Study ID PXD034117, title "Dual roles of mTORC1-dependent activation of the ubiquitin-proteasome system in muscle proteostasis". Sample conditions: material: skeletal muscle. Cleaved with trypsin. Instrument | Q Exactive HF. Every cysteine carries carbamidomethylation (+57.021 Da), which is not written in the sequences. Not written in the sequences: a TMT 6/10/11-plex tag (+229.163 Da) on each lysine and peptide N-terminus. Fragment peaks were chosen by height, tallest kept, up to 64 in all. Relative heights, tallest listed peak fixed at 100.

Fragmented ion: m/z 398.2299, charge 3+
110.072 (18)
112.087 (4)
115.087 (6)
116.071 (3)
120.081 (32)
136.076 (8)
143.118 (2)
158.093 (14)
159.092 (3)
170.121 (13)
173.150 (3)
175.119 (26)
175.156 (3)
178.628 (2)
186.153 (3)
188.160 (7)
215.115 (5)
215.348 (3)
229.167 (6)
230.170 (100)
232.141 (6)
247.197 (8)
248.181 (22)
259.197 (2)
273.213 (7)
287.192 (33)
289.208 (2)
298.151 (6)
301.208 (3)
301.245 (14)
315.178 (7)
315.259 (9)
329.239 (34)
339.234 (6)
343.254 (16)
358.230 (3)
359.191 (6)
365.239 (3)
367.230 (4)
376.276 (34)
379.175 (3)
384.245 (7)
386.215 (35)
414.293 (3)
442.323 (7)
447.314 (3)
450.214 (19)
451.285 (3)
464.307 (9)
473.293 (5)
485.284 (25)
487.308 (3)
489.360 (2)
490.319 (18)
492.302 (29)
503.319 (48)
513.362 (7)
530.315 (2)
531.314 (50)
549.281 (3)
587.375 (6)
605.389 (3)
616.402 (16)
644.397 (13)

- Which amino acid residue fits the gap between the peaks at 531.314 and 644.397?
  Gap of 113.083 observed, consistent with residue mass 113.084 for leucine or isoleucine (L/I).

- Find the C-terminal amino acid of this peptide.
  R = arginine.

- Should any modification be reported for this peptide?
  Yes, the peptide has oxidation on M7.

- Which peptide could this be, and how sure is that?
  GPFLVAM[Oxidation]GR
Probability correct: 0.99

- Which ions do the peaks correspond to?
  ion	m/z
y_1	175.119
y_2	232.141
y_3	379.175
y_4	450.214
y_5	549.281
b_1	287.192
b_2	384.245
b_3	531.314
b_4	644.397
y_1-17	158.093
y_2-17	215.115
y_3-64	315.178
y_4-64	386.215
y_5-64	485.284
a_1	259.197
a_3	503.319
a_4	616.402
imm(R-17)	112.087
imm(F)	120.081
tag ion	230.170